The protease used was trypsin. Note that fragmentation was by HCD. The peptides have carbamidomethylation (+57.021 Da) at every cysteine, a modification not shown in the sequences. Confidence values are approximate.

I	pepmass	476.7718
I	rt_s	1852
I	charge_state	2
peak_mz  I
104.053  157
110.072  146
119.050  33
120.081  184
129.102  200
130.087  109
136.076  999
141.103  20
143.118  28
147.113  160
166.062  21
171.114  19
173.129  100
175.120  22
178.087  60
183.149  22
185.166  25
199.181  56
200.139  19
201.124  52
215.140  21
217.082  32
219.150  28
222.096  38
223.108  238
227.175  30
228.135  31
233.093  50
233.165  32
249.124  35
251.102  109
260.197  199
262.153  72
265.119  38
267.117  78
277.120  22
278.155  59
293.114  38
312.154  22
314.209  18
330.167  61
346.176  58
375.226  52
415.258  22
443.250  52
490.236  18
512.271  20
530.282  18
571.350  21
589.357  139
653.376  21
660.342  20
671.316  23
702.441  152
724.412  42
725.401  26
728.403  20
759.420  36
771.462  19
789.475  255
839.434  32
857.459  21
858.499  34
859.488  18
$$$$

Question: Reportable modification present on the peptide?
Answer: No modifications to list.

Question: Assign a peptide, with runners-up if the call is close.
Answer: YSLLTDLK 99%

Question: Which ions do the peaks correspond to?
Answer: imm(Y) (136.076), y7 (789.475), a2 (223.108), y1-18 (129.102), y2 (260.197), y1 (147.113), y6 (702.441), y5 (589.357), y1-17 (130.087), b2 (251.102), internal SL-28 (173.129), internal LTD (330.167), b3-18 (346.176), internal LL-28 (199.181), internal LLTD (443.250), y3 (375.226), internal SL (201.124), b2-18 (233.093), internal TD (217.082), internal LL (227.175), internal LTD-18 (312.154), internal SLLT (415.258), y5-18 (571.350), internal LT (215.140), y7-18 (771.462), internal SLL (314.209)

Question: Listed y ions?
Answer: y1, y2, y3, y5, y6 and y7.

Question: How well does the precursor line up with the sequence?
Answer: Theory gives m/z 476.7711; the error is then +1.4 ppm.